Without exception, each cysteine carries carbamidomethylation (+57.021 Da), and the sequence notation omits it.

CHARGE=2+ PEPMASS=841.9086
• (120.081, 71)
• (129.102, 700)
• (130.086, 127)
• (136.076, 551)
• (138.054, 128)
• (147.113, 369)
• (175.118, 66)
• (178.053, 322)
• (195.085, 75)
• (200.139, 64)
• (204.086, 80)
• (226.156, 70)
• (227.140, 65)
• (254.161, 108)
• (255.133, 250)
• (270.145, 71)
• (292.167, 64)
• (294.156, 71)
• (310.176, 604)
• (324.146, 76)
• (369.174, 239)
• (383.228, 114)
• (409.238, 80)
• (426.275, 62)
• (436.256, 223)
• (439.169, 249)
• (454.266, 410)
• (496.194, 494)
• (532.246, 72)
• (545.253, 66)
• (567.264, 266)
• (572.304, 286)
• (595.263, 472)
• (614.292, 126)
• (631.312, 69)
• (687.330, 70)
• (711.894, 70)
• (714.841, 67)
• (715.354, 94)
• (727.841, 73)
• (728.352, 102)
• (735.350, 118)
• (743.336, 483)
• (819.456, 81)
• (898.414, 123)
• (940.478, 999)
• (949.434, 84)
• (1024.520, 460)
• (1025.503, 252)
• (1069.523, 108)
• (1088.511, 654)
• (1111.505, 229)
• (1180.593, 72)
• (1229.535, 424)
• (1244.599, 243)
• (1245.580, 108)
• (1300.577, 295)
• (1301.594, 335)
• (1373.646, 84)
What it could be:
1. (+26)-LDKACEPGVDYVYK, 85%
PTMs: an acetaldehyde adduct on the N-terminus
Monoisotopic mass: 1681.8022 Da
Precursor mass error: +0.3 ppm
Intensity explained: 54%
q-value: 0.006
Precursor neutral mass: 1681.803 Da
Stretches of unproven order: L1-D2, P7-V9
Labelled peaks: 129.102: y1-H2O, 130.086: y1-NH3, 136.076: Imm-Y, 147.113: y1, 200.139: int. KA, 227.140: a2, 255.133: b2, 310.176: y2, 369.174: int. PGVD, 383.228: b3, 409.238: y3, 436.256: b4-H2O, 454.266: b4, 572.304: y4, 614.292: b5, 687.330: y5, 714.841: y12^2+, 743.336: b6, 940.478: y8, 1069.523: y9, 1111.505: b10, 1229.535: y10, 1300.577: y11, 1373.646: b12

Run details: The sample material stems from Homo sapiens. The sample: material: depleted plasma; treatment: adalimumab; clinical group: axial spondyloarthritis, non-responder. Enzymatic digestion was performed using trypsin. The instrument used was Q Exactive HF.